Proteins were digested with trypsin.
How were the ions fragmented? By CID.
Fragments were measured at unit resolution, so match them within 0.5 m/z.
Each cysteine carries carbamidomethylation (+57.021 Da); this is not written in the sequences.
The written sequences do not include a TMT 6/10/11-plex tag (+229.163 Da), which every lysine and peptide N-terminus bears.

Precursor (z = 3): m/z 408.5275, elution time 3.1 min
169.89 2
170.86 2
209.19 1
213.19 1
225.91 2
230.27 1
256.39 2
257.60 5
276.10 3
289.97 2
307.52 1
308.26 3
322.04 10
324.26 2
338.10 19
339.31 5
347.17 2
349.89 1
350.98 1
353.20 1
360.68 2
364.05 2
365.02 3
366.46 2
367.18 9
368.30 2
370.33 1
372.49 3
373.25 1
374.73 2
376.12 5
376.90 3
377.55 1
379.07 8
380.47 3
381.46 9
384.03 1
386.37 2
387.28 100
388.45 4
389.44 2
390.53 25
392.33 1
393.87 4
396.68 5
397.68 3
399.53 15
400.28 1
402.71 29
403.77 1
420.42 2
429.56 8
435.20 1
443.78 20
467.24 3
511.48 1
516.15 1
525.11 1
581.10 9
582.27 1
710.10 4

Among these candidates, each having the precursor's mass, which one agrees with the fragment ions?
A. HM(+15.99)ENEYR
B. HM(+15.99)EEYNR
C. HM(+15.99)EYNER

Option: A; peptide: HM(+15.99)ENEYR. Looking at matched b and y ions, we get 12 for A, 8 for B and 9 for C.

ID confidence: 99%
Peak annotations: precursor-H2O³⁺ at 402.71 | b5²⁺ at 443.78 | y2 at 338.10 | b3²⁺ at 322.04 | y4 at 581.10 | b1 at 367.18 | y6²⁺ at 429.56 | b4²⁺ at 379.07 | b2²⁺ at 257.60 | y5 at 710.10 | y3 at 467.24 | b1 13C at 368.30 | y4 13C at 582.27